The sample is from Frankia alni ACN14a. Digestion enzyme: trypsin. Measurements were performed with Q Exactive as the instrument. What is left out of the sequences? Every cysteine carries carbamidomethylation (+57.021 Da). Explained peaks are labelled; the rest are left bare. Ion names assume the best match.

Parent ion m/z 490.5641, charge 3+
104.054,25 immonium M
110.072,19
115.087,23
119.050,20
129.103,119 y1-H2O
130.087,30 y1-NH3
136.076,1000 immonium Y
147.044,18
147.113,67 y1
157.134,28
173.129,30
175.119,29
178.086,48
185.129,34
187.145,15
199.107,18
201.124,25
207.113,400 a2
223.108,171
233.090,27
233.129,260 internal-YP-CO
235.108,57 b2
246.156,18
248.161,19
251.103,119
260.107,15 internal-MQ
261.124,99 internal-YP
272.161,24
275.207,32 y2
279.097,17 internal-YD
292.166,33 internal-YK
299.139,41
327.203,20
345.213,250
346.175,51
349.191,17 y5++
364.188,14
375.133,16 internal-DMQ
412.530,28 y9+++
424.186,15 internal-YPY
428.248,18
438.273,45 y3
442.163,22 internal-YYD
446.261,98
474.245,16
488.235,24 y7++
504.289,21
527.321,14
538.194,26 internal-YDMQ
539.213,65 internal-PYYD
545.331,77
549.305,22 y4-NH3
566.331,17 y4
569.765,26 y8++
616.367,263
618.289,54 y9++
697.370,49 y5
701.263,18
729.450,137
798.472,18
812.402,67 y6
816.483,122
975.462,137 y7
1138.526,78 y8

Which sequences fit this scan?
AYPYYDMQYKK, 99%
Apparently also in the isolation window: YSIAVTPTK, 2+, precursor 490.28. Ions: y2 at 248.161; b2 at 251.103; y3 at 345.213; b3 at 364.188; y4 at 446.261; y5 at 545.331; y6 at 616.367; y7 at 729.450; y8 at 816.483